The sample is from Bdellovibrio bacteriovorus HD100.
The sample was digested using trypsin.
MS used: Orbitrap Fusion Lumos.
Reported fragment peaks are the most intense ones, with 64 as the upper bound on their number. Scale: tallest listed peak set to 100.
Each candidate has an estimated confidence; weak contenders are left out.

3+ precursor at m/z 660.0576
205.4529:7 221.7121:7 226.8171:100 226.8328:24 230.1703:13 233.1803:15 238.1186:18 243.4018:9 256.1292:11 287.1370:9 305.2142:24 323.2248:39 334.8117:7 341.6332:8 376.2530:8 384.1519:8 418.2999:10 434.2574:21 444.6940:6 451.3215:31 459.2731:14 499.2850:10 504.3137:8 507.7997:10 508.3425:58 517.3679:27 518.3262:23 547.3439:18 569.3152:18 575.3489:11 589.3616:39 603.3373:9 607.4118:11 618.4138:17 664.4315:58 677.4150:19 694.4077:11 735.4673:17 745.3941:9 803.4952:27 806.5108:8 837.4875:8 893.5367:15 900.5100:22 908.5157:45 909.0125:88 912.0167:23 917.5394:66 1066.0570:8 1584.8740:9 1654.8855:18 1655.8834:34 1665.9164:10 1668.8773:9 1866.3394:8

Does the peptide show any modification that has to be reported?
Yes, this peptide has a TMTpro tag on the N-terminus and a TMTpro tag on K15.

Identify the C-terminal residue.
Lysine [K].

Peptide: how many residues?
Residue count: 15.

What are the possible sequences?
[TMTpro]-LVTGQNPASAAGVGK[TMTpro], 0.99

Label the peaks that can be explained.
238.1186 [internal PAS-H2O], 256.1292 [internal PAS], 287.1370 [internal TGQ], 305.2142 [intact tag], 418.2999 [b1+], 451.3215 [y1+], 508.3425 [y2+], 517.3679 [b2+], 607.4118 [y3+], 618.4138 [b3+], 664.4315 [y4+], 735.4673 [y5+], 803.4952 [b5+], 806.5108 [y6+], 893.5367 [y7+], 900.5100 [b6-NH3+], 917.5394 [b6+]

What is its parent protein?
Intracellular protease/amidase, putative (Bd1521, Q6MMV2), residues 203 to 217.